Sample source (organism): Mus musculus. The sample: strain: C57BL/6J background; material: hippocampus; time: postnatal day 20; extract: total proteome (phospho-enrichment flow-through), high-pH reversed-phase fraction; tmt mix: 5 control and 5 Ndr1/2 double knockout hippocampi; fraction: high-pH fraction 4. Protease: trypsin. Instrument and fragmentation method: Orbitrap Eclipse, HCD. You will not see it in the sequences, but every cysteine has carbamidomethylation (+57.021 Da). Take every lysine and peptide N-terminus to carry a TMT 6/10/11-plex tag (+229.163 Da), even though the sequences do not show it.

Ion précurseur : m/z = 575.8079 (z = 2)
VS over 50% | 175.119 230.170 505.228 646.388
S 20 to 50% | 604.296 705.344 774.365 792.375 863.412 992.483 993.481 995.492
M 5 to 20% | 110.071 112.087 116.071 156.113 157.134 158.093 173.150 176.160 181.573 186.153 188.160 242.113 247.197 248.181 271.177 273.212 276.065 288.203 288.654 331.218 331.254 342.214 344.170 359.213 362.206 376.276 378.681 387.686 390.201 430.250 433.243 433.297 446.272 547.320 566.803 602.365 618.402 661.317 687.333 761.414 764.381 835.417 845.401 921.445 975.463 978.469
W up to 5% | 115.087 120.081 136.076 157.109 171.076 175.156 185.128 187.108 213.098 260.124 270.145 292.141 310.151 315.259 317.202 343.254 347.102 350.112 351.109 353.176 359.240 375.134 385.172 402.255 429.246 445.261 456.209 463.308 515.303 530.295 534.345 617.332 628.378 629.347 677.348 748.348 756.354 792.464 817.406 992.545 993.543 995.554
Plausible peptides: {"CDVTSALR": "99%"}
Mods: only the fixed ones
Calculated mass: 1149.6015 Da
Precursor mass error: -0.2 ppm
Bond coverage: 7 of 7
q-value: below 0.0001
Protein's organism: Mus musculus
Order taken from the database: none
Annotation: R-NH3 immonium 112.087, y1-H2O 157.109, int AL-CO 157.134, y1-NH3 158.093, y1 175.119, int AL 185.128, intact tag 230.170, int TSA-H2O 242.113, int TSA 260.124, y2-NH3 271.177, y2 288.203, y3-NH3 342.214, y3 359.240, a1 362.206, b1 390.201, y4-NH3 429.246, y4 446.272, b2 505.228, y5-NH3 530.295, y5 547.320, precursor-H2O(2+) 566.803, b3 604.296, y6-H2O 628.378, y6 646.388, a4 677.348, b4-H2O 687.333, b4 705.344, y7 761.414, a5 764.381, b5-H2O 774.365, b5 792.375, a6 835.417, b6-H2O 845.401, b6 863.412